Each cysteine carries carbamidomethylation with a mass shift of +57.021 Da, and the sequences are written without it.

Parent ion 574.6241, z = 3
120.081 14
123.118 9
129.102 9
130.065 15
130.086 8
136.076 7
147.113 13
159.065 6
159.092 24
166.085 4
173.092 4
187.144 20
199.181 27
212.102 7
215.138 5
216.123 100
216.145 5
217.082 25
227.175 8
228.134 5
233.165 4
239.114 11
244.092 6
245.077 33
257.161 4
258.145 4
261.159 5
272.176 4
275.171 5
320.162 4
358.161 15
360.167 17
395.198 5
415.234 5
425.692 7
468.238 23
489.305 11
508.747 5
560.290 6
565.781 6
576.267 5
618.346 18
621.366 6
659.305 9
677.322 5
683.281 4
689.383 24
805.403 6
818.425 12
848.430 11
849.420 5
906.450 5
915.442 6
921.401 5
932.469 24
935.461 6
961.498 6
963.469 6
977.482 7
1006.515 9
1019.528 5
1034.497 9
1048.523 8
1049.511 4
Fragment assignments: y(1) +K 147.11, y(2) +Q 275.17, y(4) +TL 489.31, y(5) +E 618.35, y(6) +A 689.38, y(7) +E 818.43, y(8) +N 932.47, b(2) +DE 245.08, b(3) +I 358.16, b(5) +FA 576.27, y(1)-18 129.10, y(1)-17 130.09, y(2)-18 257.16, y(2)-17 258.15, y(8)-17 915.44, b(6)-18 659.31, a(2) 217.08, int FAT 320.16, F immonium 120.08
Interpretation: DEIFATINEAETLQK
Probability correct: 99%
Modifications: none; Elemental formula: C75H120N18O28; Matched intensity: 35%; Cleavages seen: 10 of 14; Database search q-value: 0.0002; Species: Saccharomyces cerevisiae; Residues the ladder does not order: D1-E2, F4-A5, T6-I7, T12-L13

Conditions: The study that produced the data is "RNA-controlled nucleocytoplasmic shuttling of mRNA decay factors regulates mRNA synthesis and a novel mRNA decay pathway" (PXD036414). Source organism: Saccharomyces cerevisiae. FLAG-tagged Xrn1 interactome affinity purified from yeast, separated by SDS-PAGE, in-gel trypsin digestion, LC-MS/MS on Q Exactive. Sample details: treatment: anti-FLAG pull-down (bait Xrn1-FLAG); extract: SDS-PAGE in-gel tryptic digest. Digestion enzyme: trypsin. Fragmentation was carried out by HCD, with Q Exactive as the instrument.